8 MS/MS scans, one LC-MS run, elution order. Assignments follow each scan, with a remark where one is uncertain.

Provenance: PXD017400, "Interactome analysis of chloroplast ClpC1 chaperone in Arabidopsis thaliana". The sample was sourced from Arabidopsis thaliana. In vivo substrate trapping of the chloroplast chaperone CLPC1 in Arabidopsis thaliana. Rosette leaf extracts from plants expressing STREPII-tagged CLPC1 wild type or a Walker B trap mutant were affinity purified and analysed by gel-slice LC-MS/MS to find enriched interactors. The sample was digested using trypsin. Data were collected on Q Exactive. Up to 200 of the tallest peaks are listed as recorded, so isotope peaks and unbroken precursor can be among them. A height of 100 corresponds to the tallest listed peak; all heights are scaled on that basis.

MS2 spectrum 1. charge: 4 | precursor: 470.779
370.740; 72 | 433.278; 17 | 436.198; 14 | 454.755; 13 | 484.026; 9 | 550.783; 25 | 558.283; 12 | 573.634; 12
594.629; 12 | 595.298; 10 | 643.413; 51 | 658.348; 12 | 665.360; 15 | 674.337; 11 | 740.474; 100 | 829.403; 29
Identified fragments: 370.74 (y7^2+); 433.28 (y4); 643.41 (y6); 740.47 (y7)
Proposed sequence: VLGDVKQTEAVPPIASKK
How sure: low
Also possible: none

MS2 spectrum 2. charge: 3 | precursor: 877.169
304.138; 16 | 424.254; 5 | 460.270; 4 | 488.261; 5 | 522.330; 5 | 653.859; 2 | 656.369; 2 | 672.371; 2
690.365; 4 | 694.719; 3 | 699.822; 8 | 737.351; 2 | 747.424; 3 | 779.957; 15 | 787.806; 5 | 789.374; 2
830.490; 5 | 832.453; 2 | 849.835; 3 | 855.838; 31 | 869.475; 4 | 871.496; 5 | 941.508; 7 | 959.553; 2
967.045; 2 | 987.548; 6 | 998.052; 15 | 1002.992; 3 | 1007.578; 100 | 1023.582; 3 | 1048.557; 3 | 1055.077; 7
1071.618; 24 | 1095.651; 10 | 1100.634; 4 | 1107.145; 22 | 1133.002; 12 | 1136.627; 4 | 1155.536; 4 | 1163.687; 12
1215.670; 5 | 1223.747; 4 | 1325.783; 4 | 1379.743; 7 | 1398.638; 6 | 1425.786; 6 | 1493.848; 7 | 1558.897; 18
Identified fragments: 304.14 (b3); 488.26 (b5); 522.33 (y4); 779.96 (y13^2+); 830.49 (y14^2+); 832.45 (b16-18^2+); 855.84 (precursor-64^3+); 871.50 (precursor-17^3+); 941.51 (b18^2+); 998.05 (b19^2+); 1007.58 (y18^2+); 1071.62 (y19^2+); 1095.65 (y9); 1107.15 (y20^2+); 1163.69 (y21^2+); 1223.75 (y10); 1558.90 (y13)
Proposed sequence: GM(ox)VLAKPGSITPHTKFEAIIYVLK
How sure: high
Also possible: none
Cleavages seen: 11 of 23 | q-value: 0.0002

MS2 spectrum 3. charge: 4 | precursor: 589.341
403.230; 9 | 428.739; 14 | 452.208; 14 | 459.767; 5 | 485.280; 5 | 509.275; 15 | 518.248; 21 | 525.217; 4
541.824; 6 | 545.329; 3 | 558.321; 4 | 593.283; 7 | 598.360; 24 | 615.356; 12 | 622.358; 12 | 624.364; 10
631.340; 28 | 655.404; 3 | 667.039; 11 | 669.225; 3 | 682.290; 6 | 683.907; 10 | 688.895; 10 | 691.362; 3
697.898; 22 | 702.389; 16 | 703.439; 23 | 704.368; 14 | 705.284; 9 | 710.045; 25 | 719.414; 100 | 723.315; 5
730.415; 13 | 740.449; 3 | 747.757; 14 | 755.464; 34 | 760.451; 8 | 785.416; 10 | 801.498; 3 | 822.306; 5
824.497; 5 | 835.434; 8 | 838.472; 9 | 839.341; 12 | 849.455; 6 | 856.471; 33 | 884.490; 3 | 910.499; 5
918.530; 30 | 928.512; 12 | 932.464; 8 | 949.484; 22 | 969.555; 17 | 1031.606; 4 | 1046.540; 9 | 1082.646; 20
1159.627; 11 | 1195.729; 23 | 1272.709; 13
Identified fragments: 428.74 (y8^2+); 485.28 (y9^2+); 509.28 (y5); 541.82 (y10^2+); 598.36 (y11^2+); 622.36 (y6); 667.04 (y18^3+); 702.39 (y7-17); 703.44 (y13^2+); 719.41 (y7); 747.76 (y20^3+); 760.45 (y14^2+); 824.50 (y15^2+); 835.43 (b7); 838.47 (y8-18); 856.47 (y8); 932.46 (b8-17); 949.48 (b8); 969.56 (y9); 1046.54 (b9); 1082.65 (y10); 1159.63 (b10); 1195.73 (y11); 1272.71 (b11)
Proposed sequence: LLEMGYKNPILLLHPLGGFTK
How sure: very high
Also possible: none
Cleavages seen: 13 of 20 | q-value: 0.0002

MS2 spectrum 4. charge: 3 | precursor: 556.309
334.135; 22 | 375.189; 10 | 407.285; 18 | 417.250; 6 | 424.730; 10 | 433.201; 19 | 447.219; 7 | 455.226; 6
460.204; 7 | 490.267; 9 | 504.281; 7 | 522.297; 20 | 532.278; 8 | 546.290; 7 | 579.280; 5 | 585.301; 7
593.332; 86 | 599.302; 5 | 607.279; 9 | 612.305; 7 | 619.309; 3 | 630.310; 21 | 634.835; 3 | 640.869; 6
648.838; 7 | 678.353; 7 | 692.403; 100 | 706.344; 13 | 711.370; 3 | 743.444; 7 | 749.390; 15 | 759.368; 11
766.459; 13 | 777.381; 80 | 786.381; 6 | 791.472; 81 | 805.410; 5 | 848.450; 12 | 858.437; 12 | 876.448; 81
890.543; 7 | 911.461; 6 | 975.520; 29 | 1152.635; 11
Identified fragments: 460.20 (internal SEKD); 490.27 (internal KDFV); 504.28 (y4-18); 522.30 (y4); 593.33 (y5); 612.31 (b6-18); 630.31 (b6); 640.87 (y11^2+); 692.40 (y6); 749.39 (a7); 759.37 (b7-18); 777.38 (b7); 791.47 (y7); 848.45 (a8); 858.44 (b8-18); 876.45 (b8); 890.54 (y8); 975.52 (b9); 1152.64 (y10)
Proposed sequence: GLSEKDFVVVADFIK
How sure: very high
Also possible: none
Cleavages seen: 8 of 14 | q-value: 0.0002

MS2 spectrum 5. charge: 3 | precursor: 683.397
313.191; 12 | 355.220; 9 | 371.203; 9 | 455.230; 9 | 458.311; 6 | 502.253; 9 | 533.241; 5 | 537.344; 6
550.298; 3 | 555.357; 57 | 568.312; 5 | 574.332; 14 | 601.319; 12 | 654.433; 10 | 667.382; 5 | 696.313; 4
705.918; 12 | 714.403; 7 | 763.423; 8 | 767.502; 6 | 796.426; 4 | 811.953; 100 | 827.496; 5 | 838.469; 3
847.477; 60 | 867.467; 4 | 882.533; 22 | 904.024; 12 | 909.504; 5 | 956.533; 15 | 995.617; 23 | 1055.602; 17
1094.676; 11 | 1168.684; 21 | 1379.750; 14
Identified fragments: 455.23 (internal PDGGK); 502.25 (y4); 568.31 (internal PDGGKL); 601.32 (y5); 705.92 (y13^2+); 714.40 (y6); 763.42 (y14^2+); 811.95 (y15^2+); 827.50 (y7); 838.47 (y16-18^2+); 847.48 (y16^2+); 904.02 (y17^2+); 956.53 (y8); 1055.60 (y9); 1168.68 (y10)
Proposed sequence: AGLIAPDGGKLVELIVEEPK
How sure: very high
Also possible: none
Cleavages seen: 12 of 19 | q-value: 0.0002 | Protein: ATP sulfurylase 1, chloroplastic (APS1, Q9LIK9) | Position in protein: 48-67

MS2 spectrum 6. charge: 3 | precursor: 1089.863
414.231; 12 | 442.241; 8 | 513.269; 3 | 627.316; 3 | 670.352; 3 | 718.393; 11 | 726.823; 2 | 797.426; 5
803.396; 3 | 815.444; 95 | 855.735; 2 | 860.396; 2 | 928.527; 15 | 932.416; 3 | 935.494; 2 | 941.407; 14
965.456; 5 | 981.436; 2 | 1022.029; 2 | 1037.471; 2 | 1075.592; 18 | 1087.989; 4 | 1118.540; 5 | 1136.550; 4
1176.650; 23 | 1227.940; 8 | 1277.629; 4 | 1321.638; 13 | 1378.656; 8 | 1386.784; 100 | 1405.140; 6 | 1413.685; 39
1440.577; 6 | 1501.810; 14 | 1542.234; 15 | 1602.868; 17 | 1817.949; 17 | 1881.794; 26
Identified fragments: 513.27 (b6); 627.32 (b7); 718.39 (y6); 797.43 (y7-18); 815.44 (y7); 928.53 (y8); 941.41 (b18^2+); 1037.47 (b20-18^2+); 1075.59 (y9); 1087.99 (b21-18^2+); 1176.65 (y10); 1277.63 (y22^2+); 1386.78 (y12); 1405.14 (y25-17^2+); 1413.69 (y25^2+); 1501.81 (y13); 1542.23 (y28^2+); 1602.87 (y14); 1817.95 (y16); 1881.79 (b18)
Proposed sequence: SPSGIANSSYFDSHSQTDPLTFLPPGFLER
How sure: high
Also possible: none
Cleavages seen: 14 of 29 | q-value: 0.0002

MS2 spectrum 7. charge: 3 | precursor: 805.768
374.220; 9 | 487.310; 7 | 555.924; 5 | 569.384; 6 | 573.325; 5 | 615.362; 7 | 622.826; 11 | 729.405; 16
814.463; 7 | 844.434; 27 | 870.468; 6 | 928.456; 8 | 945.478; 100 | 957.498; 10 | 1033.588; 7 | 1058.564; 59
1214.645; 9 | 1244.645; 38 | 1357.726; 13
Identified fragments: 374.22 (y3); 615.36 (y5); 622.83 (b12^2+); 729.41 (y6); 844.43 (y7); 928.46 (y8-17); 945.48 (y8); 1058.56 (y9); 1244.65 (b12); 1357.73 (b13)
Proposed sequence: TSVSGLEKELEALITDNQIQAR
How sure: high
Also possible: none
Cleavages seen: 7 of 21 | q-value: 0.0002 | Protein: COP9 signalosome complex subunit 1 (CSN1, P45432) | Position in protein: 364-385

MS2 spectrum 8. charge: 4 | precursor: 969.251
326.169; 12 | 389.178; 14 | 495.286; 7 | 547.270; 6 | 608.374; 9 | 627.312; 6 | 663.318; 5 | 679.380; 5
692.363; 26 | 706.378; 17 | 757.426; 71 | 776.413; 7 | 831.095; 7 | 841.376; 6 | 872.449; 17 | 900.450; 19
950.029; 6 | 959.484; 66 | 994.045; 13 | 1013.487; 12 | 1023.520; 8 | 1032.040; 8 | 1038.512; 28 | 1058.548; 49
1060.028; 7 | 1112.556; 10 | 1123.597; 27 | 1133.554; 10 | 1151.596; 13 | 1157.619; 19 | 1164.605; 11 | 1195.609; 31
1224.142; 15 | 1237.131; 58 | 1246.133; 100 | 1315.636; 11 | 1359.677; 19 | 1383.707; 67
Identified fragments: 326.17 (internal DLP); 663.32 (b6); 692.36 (y13^2+); 757.43 (y7); 776.41 (b7); 831.10 (b24^3+); 872.45 (y8); 950.03 (b17-17^2+); 959.48 (y9); 994.05 (b18^2+); 1038.51 (b9); 1058.55 (y10); 1123.60 (b21^2+); 1151.60 (b10); 1157.62 (y11); 1195.61 (b23^2+); 1237.13 (b24-18^2+); 1246.13 (b24^2+); 1383.71 (y13)
Proposed sequence: (pyro)-QFGIPHLFDLPIRPTLSASGDSGTPEVVSDPLSDVAR
How sure: high
Also possible: none
Cleavages seen: 13 of 36 | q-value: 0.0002 | Protein: Fe-S cluster assembly factor HCF101, chloroplastic (HCF101, Q6STH5) | Position in protein: 370-406